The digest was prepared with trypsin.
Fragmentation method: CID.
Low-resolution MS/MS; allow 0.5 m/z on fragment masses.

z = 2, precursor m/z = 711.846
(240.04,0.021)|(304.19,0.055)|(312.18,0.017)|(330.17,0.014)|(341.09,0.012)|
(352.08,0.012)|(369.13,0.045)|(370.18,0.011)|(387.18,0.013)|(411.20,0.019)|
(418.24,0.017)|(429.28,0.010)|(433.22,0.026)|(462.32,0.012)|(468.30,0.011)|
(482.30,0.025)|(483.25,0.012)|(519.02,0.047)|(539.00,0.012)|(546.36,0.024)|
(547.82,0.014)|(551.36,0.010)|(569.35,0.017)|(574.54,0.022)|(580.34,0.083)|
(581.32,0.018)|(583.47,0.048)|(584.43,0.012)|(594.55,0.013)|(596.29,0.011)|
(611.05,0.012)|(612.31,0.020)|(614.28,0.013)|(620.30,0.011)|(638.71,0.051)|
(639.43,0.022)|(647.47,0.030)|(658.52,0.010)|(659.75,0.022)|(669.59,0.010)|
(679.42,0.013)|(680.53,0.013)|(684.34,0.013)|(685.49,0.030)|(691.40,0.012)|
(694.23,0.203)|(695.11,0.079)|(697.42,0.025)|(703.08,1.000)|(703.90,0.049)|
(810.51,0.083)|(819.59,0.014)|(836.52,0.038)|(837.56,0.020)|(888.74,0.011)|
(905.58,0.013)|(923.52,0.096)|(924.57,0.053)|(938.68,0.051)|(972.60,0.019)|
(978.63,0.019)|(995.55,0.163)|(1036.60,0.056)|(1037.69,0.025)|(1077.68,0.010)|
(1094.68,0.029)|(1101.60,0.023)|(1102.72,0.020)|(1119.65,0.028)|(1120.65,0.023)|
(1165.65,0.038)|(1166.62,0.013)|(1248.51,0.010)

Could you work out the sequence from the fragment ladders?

The precursor sits at m/z 711.846 with charge 2+, so the neutral mass is 1421.677 Da.

Beginning at water plus a proton (19.018), read the y ions from the C-terminus:
y2 304.19: +285.17 = possibly E + R, or V + W
y3 433.22: +129.03 = E
y4 580.34: +147.12 = F
y6 836.52: +256.18 = a gap consistent with K/Q + K/Q
y7 923.52: +87.00 = S
y8 1036.60: +113.08 = L/I
y9 1165.65: +129.05 = E
What remains between the final y ion and the whole peptide (MH+)? 257.03 = possibly A + W, or C(+57.02) + P, or E + K/Q, or R + T

Result: <gap 257.03>ELS<gap 256.18>FE<gap 285.17>, incomplete where a mass is shown. Any L could be I.

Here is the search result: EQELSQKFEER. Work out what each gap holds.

EQ accounts for the 257.03 gap (calc. 257.101).
QK accounts for the 256.18 gap (calc. 256.154).
ER accounts for the 285.17 gap (calc. 285.144).
Calculated mass 1421.679 Da; observed 1421.677 Da.

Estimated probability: 0.99
Interpreted peaks: {"240.04": "b2-H2O", "304.19": "y2", "369.13": "b3-H2O", "433.22": "y3", "482.30": "b4-H2O", "519.02": "y8++", "580.34": "y4", "581.32": "y4 isotope", "583.47": "y9++", "647.47": "y10++", "697.42": "b6-H2O", "703.08": "parent-H2O++", "836.52": "y6", "837.56": "y6 isotope", "923.52": "y7", "924.57": "y7 isotope", "1036.60": "y8", "1037.69": "y8 isotope", "1101.60": "b9-H2O", "1119.65": "b9", "1120.65": "b9 isotope", "1165.65": "y9", "1166.62": "y9 isotope"}